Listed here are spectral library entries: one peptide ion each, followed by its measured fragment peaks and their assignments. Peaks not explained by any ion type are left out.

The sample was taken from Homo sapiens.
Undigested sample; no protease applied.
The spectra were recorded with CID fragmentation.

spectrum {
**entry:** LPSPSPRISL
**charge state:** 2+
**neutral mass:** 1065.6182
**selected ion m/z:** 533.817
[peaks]
157.097/15 (internal PS-CO), 183.149/51 (a(2)), 185.092/131 (internal PS), 201.123/11 (y(2)-H2O),
211.144/101 (b(2)), 219.134/23 (y(2)), 280.165/31 (b(3)-H2O), 298.176/148 (b(3)),
327.700/50 (y(6)-H2O++), 336.705/27 (y(6)++), 385.232/287 (y(7)++), 419.743/999 (y(8)-H2O++),
428.748/264 (y(8)++), 468.269/97 (b(9)++), 477.274/818 (y(9)++), 482.263/28 (b(5)),
585.372/217 (y(5)), 638.362/12 (internal PSPRIS), 654.394/102 (y(6)-H2O), 672.405/126 (y(6)),
735.414/12 (b(7)), 751.445/12 (y(7)-H2O), 769.457/914 (y(7)), 838.476/40 (y(8)-H2O),
848.501/22 (b(8)), 856.489/592 (y(8)), 935.531/13 (b(9)), 953.544/52 (y(9))
}
P(correct): 99%

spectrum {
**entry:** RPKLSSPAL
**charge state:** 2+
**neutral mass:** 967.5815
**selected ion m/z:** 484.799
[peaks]
254.161/885 (b(2)), 300.192/826 (y(3)), 382.256/150 (b(3)), 383.730/125 (b(7)++),
410.245/668 (b(8)-H2O++), 419.250/653 (b(8)++), 495.340/295 (b(4)), 564.362/177 (b(5)-H2O),
582.373/231 (b(5)), 651.395/772 (b(6)-H2O), 669.404/999 (b(6)), 715.436/321 (y(7)),
812.488/127 (y(8)), 837.496/182 (b(8))
}
P(correct): 99%

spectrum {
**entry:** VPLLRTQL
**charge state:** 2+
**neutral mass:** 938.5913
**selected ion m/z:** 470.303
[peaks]
169.134/42 (a(2)), 183.149/19 (internal PL-CO), 197.129/51 (b(2)), 211.144/23 (internal PL),
230.113/13 (internal TQ), 310.212/18 (b(3)), 324.228/14 (internal PLL), 361.209/22 (y(3)),
363.729/13 (y(6)-NH3++), 372.242/31 (y(6)++), 395.750/18 (b(7)-H2O++), 396.245/14 (b(7)-NH3++),
404.757/61 (b(7)++), 411.764/41 (y(7)-H2O++), 412.251/39 (y(7)-NH3++), 420.769/999 (y(7)++),
517.310/89 (y(4)), 579.398/38 (b(5)), 630.394/150 (y(5)), 680.448/19 (b(6)),
743.478/278 (y(6)), 823.510/15 (y(7)-NH3), 840.530/84 (y(7))
}
P(correct): 99%

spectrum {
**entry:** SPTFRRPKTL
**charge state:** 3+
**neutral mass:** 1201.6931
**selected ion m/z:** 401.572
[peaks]
132.102/69 (y(1)), 157.097/77 (a(2)), 185.092/69 (b(2)), 215.139/91 (y(2)-H2O),
233.150/39 (y(2)), 372.561/390 (y(9)+++), 373.208/32 (b(6)++), 450.282/28 (y(7)-H2O++),
459.287/75 (y(7)++), 476.778/79 (b(8)-H2O++), 485.783/999 (b(8)++), 500.807/234 (y(8)-H2O++),
509.812/511 (y(8)++), 527.302/215 (b(9)-H2O++), 536.307/208 (b(9)++), 549.333/85 (y(9)-H2O++),
558.339/177 (y(9)++)
}
P(correct): 99%

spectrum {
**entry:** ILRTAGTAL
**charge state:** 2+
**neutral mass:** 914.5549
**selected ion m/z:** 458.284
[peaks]
199.181/116 (a(2)), 203.139/144 (y(2)), 227.175/82 (b(2)), 383.276/101 (b(3)),
383.732/999 (b(8)-H2O++), 392.737/540 (b(8)++), 555.361/148 (b(5)), 612.383/100 (b(6)),
671.383/229 (y(7)-H2O), 689.392/467 (y(7)), 713.431/357 (b(7)), 784.468/598 (b(8))
}
P(correct): 99%